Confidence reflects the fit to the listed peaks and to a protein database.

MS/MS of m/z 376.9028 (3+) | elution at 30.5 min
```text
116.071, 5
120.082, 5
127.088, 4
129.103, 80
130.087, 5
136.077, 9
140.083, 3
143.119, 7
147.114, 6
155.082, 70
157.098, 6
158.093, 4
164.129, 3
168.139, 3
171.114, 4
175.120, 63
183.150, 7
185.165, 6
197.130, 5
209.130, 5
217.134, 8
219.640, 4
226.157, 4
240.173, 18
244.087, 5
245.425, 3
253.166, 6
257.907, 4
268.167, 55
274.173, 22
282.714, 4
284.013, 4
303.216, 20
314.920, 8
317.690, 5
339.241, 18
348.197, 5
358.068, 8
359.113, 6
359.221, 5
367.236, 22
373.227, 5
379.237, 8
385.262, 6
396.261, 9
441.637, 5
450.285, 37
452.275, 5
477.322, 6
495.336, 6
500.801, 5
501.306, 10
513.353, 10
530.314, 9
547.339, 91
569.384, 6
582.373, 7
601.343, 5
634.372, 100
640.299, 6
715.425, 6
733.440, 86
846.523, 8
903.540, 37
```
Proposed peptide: KPGIVSPFKR
P(correct): 99%
Modifications: none
Molecular formula: C53H89N15O12
Explained intensity: 72%
Bond coverage: 9 of 9
From protein: Cerebral cavernous malformations 2 protein (CCM2, Q9BSQ5)
Position in protein: 10-19
Precursor neutral mass: 1127.687 Da
Order not shown by the fragments: none
Identified fragments:
mz,ion
175.120,y1
303.216,y2
450.285,y3
547.339,y4
274.173,y4(2+)
634.372,y5
317.690,y5(2+)
733.440,y6
846.523,y7
903.540,y8
452.275,y8(2+)
500.801,y9(2+)
226.157,b2
396.261,b4
495.336,b5
582.373,b6
158.093,y1-NH3
217.134,y3-NH3(2+)
530.314,y4-NH3
715.425,y6-H2O
209.130,b2-NH3
379.237,b4-NH3
477.322,b5-H2O
127.088,internal PG-CO
143.119,internal GI-CO
155.082,internal PG
171.114,internal GI
268.167,internal PGI
367.236,internal PGIV
373.227,internal PFK
120.082,imm F

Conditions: Derived from Homo sapiens. Proteins were digested with trypsin. Fragmentation used: HCD.